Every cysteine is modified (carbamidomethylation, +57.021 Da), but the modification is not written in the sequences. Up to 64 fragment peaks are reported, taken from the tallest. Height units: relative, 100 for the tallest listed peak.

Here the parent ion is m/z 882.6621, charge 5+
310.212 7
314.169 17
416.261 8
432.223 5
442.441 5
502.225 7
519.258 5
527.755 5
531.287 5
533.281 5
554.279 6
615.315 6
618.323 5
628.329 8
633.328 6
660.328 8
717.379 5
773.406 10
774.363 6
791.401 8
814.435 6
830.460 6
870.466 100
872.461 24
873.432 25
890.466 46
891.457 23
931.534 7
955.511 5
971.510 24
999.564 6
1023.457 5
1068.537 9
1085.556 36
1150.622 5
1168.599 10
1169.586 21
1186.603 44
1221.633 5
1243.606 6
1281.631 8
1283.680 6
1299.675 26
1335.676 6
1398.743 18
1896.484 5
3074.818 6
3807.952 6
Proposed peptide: LAELNSYVPVTAYTGPLVEDFLSGFQ(+0.98)VVVLTNTPLEDQLR
How sure: medium
Other contenders: LAELNSYVPVTAYTGPLVEDFLSGFQVVVLTNTPLEDQLR with an M+1 precursor [very low]
The 1 Da shift has two readings: isotope or deamidation.
Protein match: Ubiquitin-like modifier-activating enzyme 1 (UBA1, P22314); Protein positions: 135-174
Labelled peaks for the leading candidate: 310.212: int(PLV); 314.169: b3+; 416.261: y3+; 531.287: y4+; 554.279: int(PLVED); 628.329: b6+; 660.328: y5+; 773.406: y6+; 774.363: b7-NH3+; 791.401: b7+; 870.466: y7+; 872.461: b8-H2O+; 873.432: b8-NH3+; 890.466: b8+; 971.510: y8+; 1068.537: y9-NH3+; 1085.556: y9+; 1168.599: y10-H2O+; 1169.586: y10-NH3+; 1186.603: y10+; 1299.675: y11+; 1398.743: y12+

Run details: Sample from Homo sapiens. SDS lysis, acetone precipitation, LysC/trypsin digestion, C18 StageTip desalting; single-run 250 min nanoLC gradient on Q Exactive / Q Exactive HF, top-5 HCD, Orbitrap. Recorded for this sample: material: cell line; strain: OVKATE. Proteolysis was carried out with trypsin. Precursors were fragmented using HCD.